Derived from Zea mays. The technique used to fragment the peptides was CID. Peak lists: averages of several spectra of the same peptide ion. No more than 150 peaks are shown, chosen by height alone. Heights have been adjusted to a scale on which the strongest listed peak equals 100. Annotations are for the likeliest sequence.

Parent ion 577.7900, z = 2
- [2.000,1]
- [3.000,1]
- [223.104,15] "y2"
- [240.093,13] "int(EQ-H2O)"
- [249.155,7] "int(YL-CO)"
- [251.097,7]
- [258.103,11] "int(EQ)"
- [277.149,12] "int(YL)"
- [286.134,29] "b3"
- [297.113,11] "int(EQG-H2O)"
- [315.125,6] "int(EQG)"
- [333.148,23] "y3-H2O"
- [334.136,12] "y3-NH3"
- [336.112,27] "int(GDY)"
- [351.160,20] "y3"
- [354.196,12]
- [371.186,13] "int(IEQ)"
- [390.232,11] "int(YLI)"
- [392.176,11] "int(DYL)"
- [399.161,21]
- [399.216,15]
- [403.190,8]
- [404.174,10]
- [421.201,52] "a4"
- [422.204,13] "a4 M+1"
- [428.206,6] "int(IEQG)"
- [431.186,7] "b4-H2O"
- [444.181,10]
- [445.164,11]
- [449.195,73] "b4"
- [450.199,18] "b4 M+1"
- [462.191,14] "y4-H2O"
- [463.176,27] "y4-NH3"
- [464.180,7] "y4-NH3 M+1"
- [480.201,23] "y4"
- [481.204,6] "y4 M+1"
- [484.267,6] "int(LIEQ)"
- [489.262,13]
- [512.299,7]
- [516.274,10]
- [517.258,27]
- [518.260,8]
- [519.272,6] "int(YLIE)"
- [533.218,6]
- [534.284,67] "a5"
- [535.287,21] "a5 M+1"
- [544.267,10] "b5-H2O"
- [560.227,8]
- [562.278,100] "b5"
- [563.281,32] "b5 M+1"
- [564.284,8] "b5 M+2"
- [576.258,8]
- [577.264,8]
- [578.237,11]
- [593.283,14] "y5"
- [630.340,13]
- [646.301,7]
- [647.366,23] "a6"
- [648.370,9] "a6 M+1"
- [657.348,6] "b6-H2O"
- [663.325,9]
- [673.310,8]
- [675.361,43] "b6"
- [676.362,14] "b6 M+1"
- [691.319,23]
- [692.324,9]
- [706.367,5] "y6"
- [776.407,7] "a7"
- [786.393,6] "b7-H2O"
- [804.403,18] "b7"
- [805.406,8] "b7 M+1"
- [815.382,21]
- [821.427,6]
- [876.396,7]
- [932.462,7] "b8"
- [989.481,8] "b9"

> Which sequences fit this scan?
#1 LGDYLIEQGF, probability 99%